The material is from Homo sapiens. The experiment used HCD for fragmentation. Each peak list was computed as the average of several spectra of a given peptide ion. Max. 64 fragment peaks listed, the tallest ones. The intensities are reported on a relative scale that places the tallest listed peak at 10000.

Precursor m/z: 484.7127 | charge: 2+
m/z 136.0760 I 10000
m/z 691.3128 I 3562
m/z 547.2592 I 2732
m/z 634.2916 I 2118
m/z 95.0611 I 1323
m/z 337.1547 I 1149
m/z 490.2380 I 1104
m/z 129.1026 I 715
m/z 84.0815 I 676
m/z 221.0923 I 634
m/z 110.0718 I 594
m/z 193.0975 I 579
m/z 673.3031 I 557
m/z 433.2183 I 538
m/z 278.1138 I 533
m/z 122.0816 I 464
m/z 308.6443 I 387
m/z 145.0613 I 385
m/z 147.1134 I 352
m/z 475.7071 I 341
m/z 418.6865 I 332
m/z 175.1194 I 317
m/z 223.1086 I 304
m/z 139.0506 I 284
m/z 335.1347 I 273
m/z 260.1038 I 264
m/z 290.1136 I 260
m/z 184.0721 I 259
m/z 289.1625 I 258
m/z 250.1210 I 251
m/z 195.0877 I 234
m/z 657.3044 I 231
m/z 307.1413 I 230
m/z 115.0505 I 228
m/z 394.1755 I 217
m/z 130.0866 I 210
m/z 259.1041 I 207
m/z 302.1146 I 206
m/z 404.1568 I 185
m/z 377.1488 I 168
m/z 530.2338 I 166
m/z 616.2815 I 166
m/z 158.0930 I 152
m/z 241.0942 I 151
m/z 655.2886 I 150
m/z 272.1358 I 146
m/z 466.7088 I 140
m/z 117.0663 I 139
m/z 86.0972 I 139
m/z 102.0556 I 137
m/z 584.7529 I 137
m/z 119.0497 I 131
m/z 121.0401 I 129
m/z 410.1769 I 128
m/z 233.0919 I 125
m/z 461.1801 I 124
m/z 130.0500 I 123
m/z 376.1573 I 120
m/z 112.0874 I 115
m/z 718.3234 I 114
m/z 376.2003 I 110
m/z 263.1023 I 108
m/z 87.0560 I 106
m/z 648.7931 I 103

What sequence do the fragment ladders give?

At charge 2+, a precursor m/z of 484.7127 gives a neutral mass of 967.411 Da.

y-ion series, C-terminus onward, starting at 19.018 (water plus a proton):
y1 175.1194: +156.1016 = R
y? 289.1625: +114.0431 = a mass that would fit N, or G + G
y? 433.2183: +144.0558 = a gap, perhaps G + S
y? 490.2380: +57.0197 = G
y? 547.2592: +57.0212 = G
y? 634.2916: +87.0324 = S
y? 691.3128: +57.0212 = G
From the end of the y ladder to the whole peptide (MH+): 277.11 = a gap, perhaps N + Y

Stepping through the b ions from the N-terminus, beginning from a proton (1.007):
b? 115.0505: +114.0432 = a mass that would fit N, or G + G
b? 278.1138: +163.0633 = Y
b? 335.1347: +57.0209 = G

Result: (114.0432 Da)YGSGG(144.0558 Da)(114.0431 Da)R, incomplete where a mass is shown.

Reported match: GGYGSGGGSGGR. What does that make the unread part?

114.0432: GG, 114.043 by calculation
144.0558: GS, 144.053 by calculation
114.0431: GG, 114.043 by calculation
The peptide's calculated mass is 967.411 Da.

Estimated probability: 0.99
Fragment annotation:
87.0560: a2
112.0874: Imm-R-NH3
115.0505: b2
117.0663: int GS-CO
136.0760: Imm-Y
145.0613: int GS
158.0930: y1-NH3
175.1194: y1
193.0975: int GY-CO
221.0923: int GY
250.1210: a3
259.1041: int GSGG
260.1038: b3-H2O
272.1358: y3-NH3
278.1138: b3
289.1625: y3
307.1413: a4
308.6443: y8-H2O++
335.1347: b4
337.1547: y9-H2O++
404.1568: b5-H2O
418.6865: y10-H2O++
433.2183: y5
461.1801: b6-H2O
475.7071: parent-H2O++
490.2380: y6
530.2338: y7-NH3
547.2592: y7
616.2815: y8-H2O
634.2916: y8
673.3031: y9-H2O
691.3128: y9